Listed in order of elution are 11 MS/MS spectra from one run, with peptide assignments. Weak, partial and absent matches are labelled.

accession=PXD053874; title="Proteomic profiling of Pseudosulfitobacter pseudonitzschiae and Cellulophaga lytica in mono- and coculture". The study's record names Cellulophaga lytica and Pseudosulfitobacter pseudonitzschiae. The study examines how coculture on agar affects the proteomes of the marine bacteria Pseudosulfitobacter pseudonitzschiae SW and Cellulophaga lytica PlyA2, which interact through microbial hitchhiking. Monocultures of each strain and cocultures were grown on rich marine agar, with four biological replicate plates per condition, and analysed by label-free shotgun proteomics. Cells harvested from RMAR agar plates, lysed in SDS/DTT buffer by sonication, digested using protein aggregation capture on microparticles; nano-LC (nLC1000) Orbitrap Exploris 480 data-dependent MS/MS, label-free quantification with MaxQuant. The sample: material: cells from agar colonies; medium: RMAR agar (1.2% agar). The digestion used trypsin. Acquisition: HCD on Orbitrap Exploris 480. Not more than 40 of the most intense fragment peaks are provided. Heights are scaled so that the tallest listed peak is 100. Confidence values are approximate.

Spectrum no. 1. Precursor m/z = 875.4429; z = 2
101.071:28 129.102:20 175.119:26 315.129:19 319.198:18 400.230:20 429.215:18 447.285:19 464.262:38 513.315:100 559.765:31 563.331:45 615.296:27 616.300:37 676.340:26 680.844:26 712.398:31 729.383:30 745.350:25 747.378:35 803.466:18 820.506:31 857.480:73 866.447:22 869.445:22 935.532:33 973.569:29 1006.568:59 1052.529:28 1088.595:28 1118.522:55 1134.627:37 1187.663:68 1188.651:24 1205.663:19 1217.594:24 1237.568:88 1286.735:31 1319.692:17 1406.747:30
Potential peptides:
#1 FLEYQPMRGDIPQR: probable
Formula: C78H120N22O22S | Intensity explained: 23% | Cleavages seen: 4 of 13 | Order not shown by the fragments: F1-E3, Y4-D10, P12-Q13
What each peak is: y4 (513.315), b10 (1237.568), immonium Q (101.071), y9-NH3 (1052.529), y11^2 (680.844), y1 (175.119), y3 (400.230)
Another precursor seems to contribute: VVQHVVDGLGLTNVTAK (2+), giving y3 (319.198), b4 (464.262), b5 (563.331), y8 (803.466), y10 (973.569), y11 (1088.595), y12 (1187.663), y13 (1286.735)

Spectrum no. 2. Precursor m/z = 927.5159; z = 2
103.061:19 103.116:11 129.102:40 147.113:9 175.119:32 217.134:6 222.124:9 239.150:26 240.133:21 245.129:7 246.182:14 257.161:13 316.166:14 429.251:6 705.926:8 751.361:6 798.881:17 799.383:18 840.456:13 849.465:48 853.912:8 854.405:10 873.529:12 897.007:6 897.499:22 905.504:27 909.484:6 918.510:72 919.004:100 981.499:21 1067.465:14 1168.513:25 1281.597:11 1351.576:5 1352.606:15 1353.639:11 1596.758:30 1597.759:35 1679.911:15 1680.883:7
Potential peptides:
#1 PRLEELQDLTTQVRR: uncertain
What each peak is: prec-NH3^2 (919.004), prec-H2O^2 (918.510), y1 (175.119), b8 (981.499), b14 (1679.911), b14^2 (840.456), y7 (873.529)

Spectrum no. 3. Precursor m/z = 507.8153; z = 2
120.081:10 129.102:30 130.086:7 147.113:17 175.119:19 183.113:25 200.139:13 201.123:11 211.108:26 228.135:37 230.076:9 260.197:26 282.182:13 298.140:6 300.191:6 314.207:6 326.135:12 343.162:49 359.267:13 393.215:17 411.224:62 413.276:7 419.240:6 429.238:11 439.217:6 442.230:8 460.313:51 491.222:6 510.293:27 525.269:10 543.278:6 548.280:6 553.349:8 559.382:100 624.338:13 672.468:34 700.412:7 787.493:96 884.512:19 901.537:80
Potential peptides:
#1 LNDIVTVLK: secure
Formula: C46H83N11O14 | Intensity explained: 78% | Cleavages seen: 8 of 8 | Order not shown by the fragments: none
What each peak is: y5 (559.382), y7 (787.493), y8 (901.537), y4 (460.313), b3 (343.162), b2 (228.135), y6 (672.468), y1-H2O (129.102), y2 (260.197), b2-NH3 (211.108), internal-VT-H2O (183.113), y8-NH3 (884.512), y1 (147.113), internal-VTV-H2O (282.182), a2 (200.139), y3 (359.267), b3-NH3 (326.135), internal-DIVT (429.238), internal-VT (201.123), internal-ND (230.076), internal-NDIV (442.230), internal-IVTV (413.276), y1-NH3 (130.086), b4-NH3 (439.217), internal-IVT (314.207), internal-VTV (300.191)

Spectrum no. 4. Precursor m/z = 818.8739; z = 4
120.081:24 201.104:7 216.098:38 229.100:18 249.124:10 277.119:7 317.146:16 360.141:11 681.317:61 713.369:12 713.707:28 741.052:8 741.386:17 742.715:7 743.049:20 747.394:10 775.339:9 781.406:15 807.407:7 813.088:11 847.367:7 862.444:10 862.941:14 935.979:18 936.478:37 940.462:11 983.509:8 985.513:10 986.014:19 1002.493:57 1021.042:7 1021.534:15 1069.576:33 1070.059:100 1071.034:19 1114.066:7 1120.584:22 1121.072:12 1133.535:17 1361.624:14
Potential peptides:
#1 FYYKGAELNGFAAFSGPQSNIDSDSHYMR: uncertain
What each peak is: b12^2 (681.317), immonium F (120.081), y13^2 (775.339), y15^2 (847.367)

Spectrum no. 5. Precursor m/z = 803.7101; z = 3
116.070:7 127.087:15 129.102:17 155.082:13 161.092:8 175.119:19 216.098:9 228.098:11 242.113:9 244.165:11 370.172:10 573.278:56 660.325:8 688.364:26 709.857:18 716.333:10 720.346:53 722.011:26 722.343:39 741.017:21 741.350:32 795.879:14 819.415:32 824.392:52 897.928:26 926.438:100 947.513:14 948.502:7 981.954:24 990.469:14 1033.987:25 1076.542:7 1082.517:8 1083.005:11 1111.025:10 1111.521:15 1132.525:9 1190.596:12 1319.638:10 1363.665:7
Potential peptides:
#1 STGPSQGFGGDVENEKVFPWDR: secure
Formula: C106H153N29O36 | Intensity explained: 86% | Cleavages seen: 16 of 21 | Order not shown by the fragments: S1-T2, G10-D11, N14-E15, P19-D21
What each peak is: y16^2 (926.438), y4 (573.278), y5 (720.346), y14^2 (824.392), y19^3 iso1 (722.343), y6 (819.415), y20^3 iso1 (741.350), y19^3 (722.011), y15^2 (897.928), y18^2 (1033.987), y17-NH3^2 (981.954), y20^3 (741.017), y1 (175.119), y11^2 (709.857), internal-GP-CO (127.087), y20^2 iso1 (1111.521), y7 (947.513), y17^2 (990.469), y13^2 (795.879), internal-GP (155.082), y9 (1190.596), b3-H2O (228.098), internal-GPSQ (370.172), y10 (1319.638), y20^2 (1111.025), internal-SQ (216.098), internal-GPS (242.113), y19^2 (1082.517), a2 (161.092), y10^2 (660.325)

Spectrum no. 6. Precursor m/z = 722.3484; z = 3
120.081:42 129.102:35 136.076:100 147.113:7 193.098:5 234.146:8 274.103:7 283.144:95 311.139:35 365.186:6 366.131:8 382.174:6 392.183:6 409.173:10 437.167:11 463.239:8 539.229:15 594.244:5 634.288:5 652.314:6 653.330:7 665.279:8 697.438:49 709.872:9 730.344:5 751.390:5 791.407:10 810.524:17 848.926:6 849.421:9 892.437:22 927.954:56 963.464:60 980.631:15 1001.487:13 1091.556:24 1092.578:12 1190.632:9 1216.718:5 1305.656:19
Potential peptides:
#1 YFASDYIDVKPDVIC[+71.0371]MSK: probable
What each peak is: immonium Y (136.076), a2 (283.144), y8 (963.464), y16^2 (927.954), immonium F (120.081), b2 (311.139), y1-H2O (129.102), y9 (1091.556), y15^2 (892.437), y11 (1305.656), y4 (539.229), y17^2 (1001.487), internal-ASDY (437.167), y13^2 (791.407), y10 (1190.632), y12^2 (709.872), y14^2 iso1 (849.421), internal-SDY (366.131), y2 (234.146), y1 (147.113), internal-ASD (274.103), y11^2 (653.330), y5 (652.314), b3 (382.174), internal-DYI (392.183), y3 (365.186), y14^2 (848.926), y6 (751.390)

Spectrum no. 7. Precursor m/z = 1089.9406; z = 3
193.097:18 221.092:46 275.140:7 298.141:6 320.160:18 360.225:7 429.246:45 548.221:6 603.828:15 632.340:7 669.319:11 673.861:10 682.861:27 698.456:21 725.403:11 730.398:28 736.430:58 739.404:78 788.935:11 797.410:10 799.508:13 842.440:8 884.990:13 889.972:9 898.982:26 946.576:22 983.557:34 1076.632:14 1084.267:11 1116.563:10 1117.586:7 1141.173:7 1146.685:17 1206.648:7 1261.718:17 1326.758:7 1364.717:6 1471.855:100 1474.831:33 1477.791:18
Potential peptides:
#1 GYVPAEENKKPGAAIGTIPIDSIFTPIKNVK: probable
Formula: C150H243N37O44 | Intensity explained: 61% | Cleavages seen: 11 of 30 | Order not shown by the fragments: G1-Y2, P4-K10, P11-T17, P19-I20, S22-I23, P26-K28, N29-K31
What each peak is: y13 (1471.855), y13^2 (736.430), b2 (221.092), y28^3 (983.557), y28^2 (1474.831), b18^2 (898.982), y8 (946.576), y6 (698.456), a2 (193.097), b3 (320.160), y11 (1261.718), y10 (1146.685), y21^2 (1076.632), y7 (799.508), internal-PAEENK (669.319), prec-NH3^3 (1084.267), b10 (1116.563), b18-H2O^2 (889.972), b17^2 (842.440), y3 (360.225), internal-PAE (298.141)

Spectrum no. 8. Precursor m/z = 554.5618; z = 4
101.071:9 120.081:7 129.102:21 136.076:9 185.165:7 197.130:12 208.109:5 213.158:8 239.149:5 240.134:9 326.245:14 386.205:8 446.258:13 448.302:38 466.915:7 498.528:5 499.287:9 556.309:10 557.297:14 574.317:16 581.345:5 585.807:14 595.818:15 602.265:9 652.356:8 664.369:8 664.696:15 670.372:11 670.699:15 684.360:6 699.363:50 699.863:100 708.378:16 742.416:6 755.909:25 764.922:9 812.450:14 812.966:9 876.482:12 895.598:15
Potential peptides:
#1 QPHQQIIREGLDLLQKEIG: probable
Formula: C97H163N29O30 | Intensity explained: 58% | Cleavages seen: 5 of 18 | Order not shown by the fragments: Q1-I6, I7-D12, K16-G19
What each peak is: b12-NH3^2 (699.863), b12-H2O^2 (699.363), b13-H2O^2 (755.909), y5 (574.317), b12^2 (708.378), b14-H2O^2 (812.450), y5-NH3 (557.297), b10-NH3^2 (585.807), y4 (446.258), b15-H2O^2 (876.482), y6-NH3 (670.372), y5-H2O (556.309), internal-LQKE (499.287), b5-NH3 (602.265), b13^2 (764.922), a1 (101.071), y13^2 (742.416), b2-H2O (208.109)

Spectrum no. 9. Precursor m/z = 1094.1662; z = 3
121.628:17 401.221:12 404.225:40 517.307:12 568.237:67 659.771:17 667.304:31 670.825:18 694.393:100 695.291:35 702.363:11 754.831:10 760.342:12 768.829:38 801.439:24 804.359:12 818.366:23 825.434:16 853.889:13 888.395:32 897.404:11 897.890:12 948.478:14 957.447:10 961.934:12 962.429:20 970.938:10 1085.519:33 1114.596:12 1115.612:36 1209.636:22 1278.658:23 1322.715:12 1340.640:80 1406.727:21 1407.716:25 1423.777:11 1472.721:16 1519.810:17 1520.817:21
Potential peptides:
#1 DNGSYSKDWQHAFVASFPGTPLDESYYAK: probable
Formula: C150H206N36O48 | Intensity explained: 37% | Cleavages seen: 9 of 28 | Order not shown by the fragments: D1-H11, P18-T20, P21-D23, E24-K29
What each peak is: y12 (1340.640), b13^2 (768.829), b12^2 (695.291), y9 (1085.519), b16-H2O^2 (888.395), b14^2 (818.366), b17-NH3^2 (962.429), y12^2 (670.825), b11^2 (659.771), b15^2 (853.889), y6 (760.342), b17-H2O^2 (961.934), b16^2 (897.404), b17^2 (970.938)

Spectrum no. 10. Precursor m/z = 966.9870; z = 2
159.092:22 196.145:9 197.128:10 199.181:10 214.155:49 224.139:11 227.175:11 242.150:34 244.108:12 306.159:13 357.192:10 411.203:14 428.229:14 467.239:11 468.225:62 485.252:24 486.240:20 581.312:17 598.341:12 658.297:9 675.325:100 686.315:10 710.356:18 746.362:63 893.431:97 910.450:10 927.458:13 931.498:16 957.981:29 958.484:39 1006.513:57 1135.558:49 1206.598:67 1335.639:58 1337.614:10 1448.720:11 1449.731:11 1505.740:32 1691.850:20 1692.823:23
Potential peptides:
#1 QIWGLEAEIFAPC[+71.0371]AASR: probable
What each peak is: y6 (675.325), y8 (893.431), y11 (1206.598), y7 (746.362), b4-NH3 (468.225), y12 (1335.639), y9 (1006.513), y10 (1135.558), a2 (214.155), prec-H2O^2 iso1 (958.484), b2 (242.150), y14 (1505.740), prec-H2O^2 (957.981), b4 (485.252), immonium W (159.092), b6-NH3 (710.356), b5-NH3 (581.312), b3 (428.229), b3-NH3 (411.203), b8 (927.458), internal-WG (244.108), b5 (598.341), y13 iso1 (1449.731), y13 (1448.720), b2-H2O (224.139), b4-H2O (467.239), internal-IWG (357.192), y6-NH3 (658.297)

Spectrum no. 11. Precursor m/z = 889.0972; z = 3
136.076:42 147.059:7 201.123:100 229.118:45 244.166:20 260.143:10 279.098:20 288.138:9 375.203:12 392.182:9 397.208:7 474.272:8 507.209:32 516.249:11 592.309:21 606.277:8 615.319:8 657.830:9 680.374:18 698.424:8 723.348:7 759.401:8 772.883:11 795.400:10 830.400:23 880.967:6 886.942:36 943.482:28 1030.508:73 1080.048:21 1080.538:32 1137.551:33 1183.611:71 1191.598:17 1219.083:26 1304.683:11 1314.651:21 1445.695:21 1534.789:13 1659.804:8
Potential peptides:
#1 DIYDVC[+71.0371]ILDVMMPYKDGYTLAR: probable
What each peak is: a2 (201.123), y17^2 (1030.508), y10 (1183.611), b2 (229.118), immonium Y (136.076), y15^2 (886.942), y19^2 (1137.551), b4 (507.209), y16^2 (943.482), y20^2 (1219.083), y14^2 (830.400), y18^2 (1080.048), y12 (1445.695), y10^2 (592.309), y11 (1314.651), internal-YD (279.098), y6 (680.374), internal-C[+71.0371]ILD (516.249), y13^2 (772.883), internal-C[+71.0371]I-CO (260.143), y7 (795.400), y11^2 (657.830), b3 (392.182), internal-C[+71.0371]I (288.138), b5 (606.277), y12^2 (723.348)